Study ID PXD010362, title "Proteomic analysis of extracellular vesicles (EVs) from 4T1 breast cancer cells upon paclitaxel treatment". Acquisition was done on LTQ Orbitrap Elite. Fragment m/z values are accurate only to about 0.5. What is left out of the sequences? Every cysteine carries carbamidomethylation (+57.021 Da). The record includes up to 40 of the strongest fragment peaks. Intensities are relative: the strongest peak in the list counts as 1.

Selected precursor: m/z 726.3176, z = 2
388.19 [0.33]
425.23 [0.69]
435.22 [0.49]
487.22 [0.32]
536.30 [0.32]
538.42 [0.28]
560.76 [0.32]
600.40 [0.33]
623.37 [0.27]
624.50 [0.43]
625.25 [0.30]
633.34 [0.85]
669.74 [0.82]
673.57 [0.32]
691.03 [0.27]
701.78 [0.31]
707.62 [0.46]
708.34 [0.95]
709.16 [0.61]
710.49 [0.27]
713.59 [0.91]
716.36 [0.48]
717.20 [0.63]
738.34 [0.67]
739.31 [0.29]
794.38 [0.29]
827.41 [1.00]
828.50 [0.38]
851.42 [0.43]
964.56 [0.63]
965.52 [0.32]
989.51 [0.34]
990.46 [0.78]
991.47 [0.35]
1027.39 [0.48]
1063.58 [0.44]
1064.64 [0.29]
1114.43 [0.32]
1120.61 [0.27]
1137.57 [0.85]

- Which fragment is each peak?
  425.23 [y3 +SYR] | 538.42 [y4 +L] | 827.41 [y6 +CE] | 990.46 [y7 +Y] | 1137.57 [y8 +F] | 633.34 [y9 2+ +Q] | 1027.39 [b8] | 1114.43 [b9 +S] | 717.20 [precursor-H2O 2+] | 828.50 [y6 isotope] | 991.47 [y7 isotope]

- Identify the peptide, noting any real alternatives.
  DAQFYCELSYR
Est. probability: 99%

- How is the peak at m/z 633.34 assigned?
  The peak at m/z 633.34 belongs to y9 2+, i.e. the last 9 residues (QFYCELSYR), charge 2+.